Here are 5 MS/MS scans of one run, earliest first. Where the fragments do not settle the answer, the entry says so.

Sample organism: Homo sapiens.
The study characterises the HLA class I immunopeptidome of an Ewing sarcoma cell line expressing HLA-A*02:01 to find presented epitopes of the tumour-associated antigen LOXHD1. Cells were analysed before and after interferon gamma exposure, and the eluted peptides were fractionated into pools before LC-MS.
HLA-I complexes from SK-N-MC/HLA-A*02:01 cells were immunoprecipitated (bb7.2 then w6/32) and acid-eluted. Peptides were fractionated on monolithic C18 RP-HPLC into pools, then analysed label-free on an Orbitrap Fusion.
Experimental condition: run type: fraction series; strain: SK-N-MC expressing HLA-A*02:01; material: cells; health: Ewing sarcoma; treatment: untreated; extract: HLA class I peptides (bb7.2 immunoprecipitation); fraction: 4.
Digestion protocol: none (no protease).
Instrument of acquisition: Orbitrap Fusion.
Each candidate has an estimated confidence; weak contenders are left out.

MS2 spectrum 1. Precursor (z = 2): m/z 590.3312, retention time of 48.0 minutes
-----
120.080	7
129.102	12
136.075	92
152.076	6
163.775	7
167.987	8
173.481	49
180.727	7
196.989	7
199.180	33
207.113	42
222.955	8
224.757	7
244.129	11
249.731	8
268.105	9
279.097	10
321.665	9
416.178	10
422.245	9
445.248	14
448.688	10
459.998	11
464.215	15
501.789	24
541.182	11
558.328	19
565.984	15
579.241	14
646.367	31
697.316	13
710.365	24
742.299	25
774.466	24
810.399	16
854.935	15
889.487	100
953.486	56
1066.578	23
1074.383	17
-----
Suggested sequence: no confident match

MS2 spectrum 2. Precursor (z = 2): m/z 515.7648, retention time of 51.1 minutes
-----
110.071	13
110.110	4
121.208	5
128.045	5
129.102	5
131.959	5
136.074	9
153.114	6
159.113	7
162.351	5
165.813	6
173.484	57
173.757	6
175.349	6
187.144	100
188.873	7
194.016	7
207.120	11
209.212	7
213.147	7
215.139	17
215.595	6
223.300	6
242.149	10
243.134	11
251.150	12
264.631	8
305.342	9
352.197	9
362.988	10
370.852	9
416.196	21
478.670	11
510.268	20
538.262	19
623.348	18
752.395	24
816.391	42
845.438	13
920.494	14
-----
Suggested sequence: unassigned

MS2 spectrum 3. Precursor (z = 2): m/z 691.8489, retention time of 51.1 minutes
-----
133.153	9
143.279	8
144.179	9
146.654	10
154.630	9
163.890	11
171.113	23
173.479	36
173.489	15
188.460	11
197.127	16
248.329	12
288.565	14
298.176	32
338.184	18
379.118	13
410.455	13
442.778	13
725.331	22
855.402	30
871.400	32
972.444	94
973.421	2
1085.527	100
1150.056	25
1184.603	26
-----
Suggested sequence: no peptide assigned

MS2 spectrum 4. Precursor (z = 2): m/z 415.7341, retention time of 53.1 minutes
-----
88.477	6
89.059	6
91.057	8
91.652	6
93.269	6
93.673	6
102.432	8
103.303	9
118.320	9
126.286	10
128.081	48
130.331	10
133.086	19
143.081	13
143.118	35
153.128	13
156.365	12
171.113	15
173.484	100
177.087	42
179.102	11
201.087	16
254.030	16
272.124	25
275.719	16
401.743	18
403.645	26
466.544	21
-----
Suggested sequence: unknown

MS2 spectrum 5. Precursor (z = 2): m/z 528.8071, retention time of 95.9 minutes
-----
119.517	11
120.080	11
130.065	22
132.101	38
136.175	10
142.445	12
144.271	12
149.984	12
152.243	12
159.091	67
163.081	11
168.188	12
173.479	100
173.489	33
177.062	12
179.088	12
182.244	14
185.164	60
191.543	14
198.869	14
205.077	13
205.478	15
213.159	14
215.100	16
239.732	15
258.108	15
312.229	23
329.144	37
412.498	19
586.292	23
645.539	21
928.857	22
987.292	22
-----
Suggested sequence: none found